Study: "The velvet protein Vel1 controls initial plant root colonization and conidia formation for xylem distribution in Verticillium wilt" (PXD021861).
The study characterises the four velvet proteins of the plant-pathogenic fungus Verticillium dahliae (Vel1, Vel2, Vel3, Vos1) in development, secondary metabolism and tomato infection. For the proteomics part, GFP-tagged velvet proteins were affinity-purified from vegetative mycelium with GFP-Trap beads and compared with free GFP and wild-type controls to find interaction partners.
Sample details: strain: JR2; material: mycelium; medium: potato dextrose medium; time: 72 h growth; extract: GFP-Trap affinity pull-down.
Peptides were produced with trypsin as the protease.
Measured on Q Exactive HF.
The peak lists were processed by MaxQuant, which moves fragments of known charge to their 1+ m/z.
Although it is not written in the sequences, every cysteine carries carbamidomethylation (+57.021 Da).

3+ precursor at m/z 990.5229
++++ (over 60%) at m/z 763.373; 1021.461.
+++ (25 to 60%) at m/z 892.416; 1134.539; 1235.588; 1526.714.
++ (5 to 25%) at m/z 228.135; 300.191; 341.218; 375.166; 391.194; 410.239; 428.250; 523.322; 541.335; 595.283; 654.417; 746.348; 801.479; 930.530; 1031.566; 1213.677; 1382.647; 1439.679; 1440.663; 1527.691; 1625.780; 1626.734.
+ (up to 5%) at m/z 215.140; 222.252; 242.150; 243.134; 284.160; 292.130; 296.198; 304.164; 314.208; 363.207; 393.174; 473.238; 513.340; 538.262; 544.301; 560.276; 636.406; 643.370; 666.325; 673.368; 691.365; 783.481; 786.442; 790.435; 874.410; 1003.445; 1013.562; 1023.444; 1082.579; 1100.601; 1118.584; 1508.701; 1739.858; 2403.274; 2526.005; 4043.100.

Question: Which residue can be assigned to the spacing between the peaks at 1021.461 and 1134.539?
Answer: The gap comes to 113.078. The residue that fits is leucine or isoleucine (L/I), residue mass 113.084.

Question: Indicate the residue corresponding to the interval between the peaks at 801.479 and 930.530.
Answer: The gap comes to 129.051. The residue that fits is glutamate (E), residue mass 129.043.

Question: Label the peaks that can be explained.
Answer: 304.164 y2 +ER | 391.194 y3 +S | 538.262 y4 +F | 595.283 y5 +G | 666.325 y6 +A | 763.373 y7 +P | 892.416 y8 +E | 1021.461 y9 +E | 1134.539 y10 +I | 1235.588 y11 +T | 1382.647 y12 +F | 1439.679 y13 +G | 1526.714 y14 +S | 1625.780 y15 +V | 300.191 b3 +SIV | 428.250 b4 +Q | 541.335 b5 +L | 654.417 b6 +L | 801.479 b7 +F | 930.530 b8 +E | 746.348 y7-NH3 | 874.410 y8-H2O | 1003.445 y9-H2O | 1508.701 y14-H2O | 410.239 b4-H2O | 523.322 b5-H2O | 636.406 b6-H2O | 783.481 b7-H2O | 1013.562 b9-H2O | 1100.601 b10-H2O | 1213.677 b11-H2O | 513.340 a5 | 215.140 internal TI | 228.135 internal VQ | 242.150 internal QL | 243.134 internal IE | 292.130 internal SGF | 296.198 internal SLL-H2O | 314.208 internal SLL | 341.218 internal IVQ | 393.174 internal SGFT

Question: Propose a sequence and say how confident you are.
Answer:
* SIVQLLFETSLLVSGFTIEEPAGFSER [99%]

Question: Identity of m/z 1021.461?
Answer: You are looking at y9 at m/z 1021.461, which corresponds to the last 9 residues (EEPAGFSER), charge 1+.

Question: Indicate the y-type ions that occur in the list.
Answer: y2, y3, y4, y5, y6, y7, y8, y9, y10, y11, y12, y13, y14 and y15.

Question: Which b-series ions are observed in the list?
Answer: b3, b4, b5, b6, b7 and b8.

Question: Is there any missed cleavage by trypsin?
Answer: None were missed.